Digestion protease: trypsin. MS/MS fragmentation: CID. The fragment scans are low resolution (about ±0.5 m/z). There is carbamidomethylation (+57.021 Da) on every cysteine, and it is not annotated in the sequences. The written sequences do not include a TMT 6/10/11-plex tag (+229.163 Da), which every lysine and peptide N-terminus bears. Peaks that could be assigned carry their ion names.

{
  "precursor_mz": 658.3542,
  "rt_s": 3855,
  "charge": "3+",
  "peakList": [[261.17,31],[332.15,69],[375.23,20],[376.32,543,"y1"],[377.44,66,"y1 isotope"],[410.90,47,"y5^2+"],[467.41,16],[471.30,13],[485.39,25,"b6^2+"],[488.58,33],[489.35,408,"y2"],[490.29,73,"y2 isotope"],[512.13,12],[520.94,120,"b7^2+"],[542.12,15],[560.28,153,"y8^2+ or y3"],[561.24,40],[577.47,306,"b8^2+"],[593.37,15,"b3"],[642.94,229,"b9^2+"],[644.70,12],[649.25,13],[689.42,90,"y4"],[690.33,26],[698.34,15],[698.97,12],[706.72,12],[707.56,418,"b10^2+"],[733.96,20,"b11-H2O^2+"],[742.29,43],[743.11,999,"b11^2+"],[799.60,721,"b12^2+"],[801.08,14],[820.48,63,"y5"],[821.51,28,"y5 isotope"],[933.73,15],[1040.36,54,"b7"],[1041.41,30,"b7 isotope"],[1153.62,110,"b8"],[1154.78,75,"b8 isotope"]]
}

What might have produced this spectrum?
  SYLNM[+15.9949]DAIMEAIK: 99%

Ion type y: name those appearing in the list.
y1, y2, y4 and y5.

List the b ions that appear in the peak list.
b3, b6, b7, b8, b9, b10, b11 and b12.

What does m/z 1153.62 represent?
What appears at m/z 1153.62 is b8, namely the first 8 residues (SYLNMDAI), charge 1+.